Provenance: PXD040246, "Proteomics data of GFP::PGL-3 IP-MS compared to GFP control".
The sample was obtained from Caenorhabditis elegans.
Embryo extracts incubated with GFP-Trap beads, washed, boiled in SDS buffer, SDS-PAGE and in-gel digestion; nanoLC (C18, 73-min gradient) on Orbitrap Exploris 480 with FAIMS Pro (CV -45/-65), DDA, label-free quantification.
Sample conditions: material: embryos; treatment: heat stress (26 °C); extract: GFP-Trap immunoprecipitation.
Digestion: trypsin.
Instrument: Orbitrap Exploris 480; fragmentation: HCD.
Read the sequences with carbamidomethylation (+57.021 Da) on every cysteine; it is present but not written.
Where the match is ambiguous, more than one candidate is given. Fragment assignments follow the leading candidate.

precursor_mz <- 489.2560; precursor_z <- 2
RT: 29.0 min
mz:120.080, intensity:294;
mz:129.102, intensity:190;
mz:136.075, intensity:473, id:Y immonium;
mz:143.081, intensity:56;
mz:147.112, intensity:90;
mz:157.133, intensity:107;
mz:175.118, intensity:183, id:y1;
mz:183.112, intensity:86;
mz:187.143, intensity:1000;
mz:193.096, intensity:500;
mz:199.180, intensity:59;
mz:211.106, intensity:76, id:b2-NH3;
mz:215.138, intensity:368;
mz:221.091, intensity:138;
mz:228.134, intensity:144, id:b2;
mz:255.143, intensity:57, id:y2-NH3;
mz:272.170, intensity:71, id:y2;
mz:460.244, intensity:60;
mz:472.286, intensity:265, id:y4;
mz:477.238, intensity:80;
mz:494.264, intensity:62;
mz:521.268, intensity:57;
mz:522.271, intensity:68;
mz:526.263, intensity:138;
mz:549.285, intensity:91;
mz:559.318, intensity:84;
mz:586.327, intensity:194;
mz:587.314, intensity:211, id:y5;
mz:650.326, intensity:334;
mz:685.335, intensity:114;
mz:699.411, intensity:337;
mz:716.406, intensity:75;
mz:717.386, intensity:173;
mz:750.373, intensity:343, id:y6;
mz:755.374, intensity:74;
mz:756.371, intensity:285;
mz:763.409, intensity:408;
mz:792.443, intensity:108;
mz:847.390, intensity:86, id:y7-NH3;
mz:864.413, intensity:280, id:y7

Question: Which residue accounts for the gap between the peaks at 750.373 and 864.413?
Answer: The match is asparagine (N): gap 114.040, residue mass 114.043.

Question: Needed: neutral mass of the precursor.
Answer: 976.497 Da, where the mass equals 2 times (m/z − 1.00728).

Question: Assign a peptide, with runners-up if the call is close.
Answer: INYDSLPR - confident, 99%

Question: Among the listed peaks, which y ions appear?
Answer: y1, y2, y4, y5, y6 and y7.

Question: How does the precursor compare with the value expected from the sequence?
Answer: Referenced to the computed m/z of 489.2562, the error is -0.4 ppm.

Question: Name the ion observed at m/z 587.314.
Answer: The m/z 587.314 peak is y5, meaning the last 5 residues (DSLPR), charge 1+.